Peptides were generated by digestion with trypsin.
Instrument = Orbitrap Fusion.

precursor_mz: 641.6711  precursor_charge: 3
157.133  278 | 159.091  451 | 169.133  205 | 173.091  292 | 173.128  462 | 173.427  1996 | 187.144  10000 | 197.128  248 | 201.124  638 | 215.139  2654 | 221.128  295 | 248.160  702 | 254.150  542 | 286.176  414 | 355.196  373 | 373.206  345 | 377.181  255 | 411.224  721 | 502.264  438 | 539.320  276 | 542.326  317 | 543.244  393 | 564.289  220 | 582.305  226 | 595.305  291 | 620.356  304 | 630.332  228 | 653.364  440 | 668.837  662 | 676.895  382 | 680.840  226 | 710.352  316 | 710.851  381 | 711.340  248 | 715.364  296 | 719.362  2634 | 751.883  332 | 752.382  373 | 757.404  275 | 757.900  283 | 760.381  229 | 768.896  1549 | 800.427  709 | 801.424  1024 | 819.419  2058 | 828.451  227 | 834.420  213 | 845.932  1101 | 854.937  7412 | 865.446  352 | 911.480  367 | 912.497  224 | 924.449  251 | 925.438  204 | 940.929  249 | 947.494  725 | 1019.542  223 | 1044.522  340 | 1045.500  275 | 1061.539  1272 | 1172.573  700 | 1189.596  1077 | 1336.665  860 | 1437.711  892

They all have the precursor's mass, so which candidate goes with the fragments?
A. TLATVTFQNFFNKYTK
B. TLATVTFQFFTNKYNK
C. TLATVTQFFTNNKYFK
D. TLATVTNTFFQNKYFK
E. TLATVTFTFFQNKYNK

It's A: TLATVTFQNFFNKYTK. The number of matched b and y ions is 19 for A, 13 for B, 11 for C, 10 for D and 12 for E.

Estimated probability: 99%
Ions assigned: 173.091 internal-AT, 173.128 internal-TV-CO, 187.144 a2, 197.128 b2-H2O, 201.124 internal-TV, 215.139 b2, 248.160 y2, 286.176 b3, 373.206 internal-ATVT, 377.181 internal-TFQ, 411.224 y3, 539.320 y4, 595.305 y9^2, 653.364 y5, 668.837 y10^2, 710.352 y11-H2O^2, 710.851 y11-NH3^2, 719.362 y11^2, 760.381 y12-NH3^2, 768.896 y12^2, 800.427 y6, 819.419 y13^2, 845.932 y14-H2O^2, 854.937 y14^2, 911.480 y15^2, 947.494 y7, 1044.522 y8-NH3, 1061.539 y8, 1172.573 y9-NH3, 1189.596 y9, 1336.665 y10, 1437.711 y11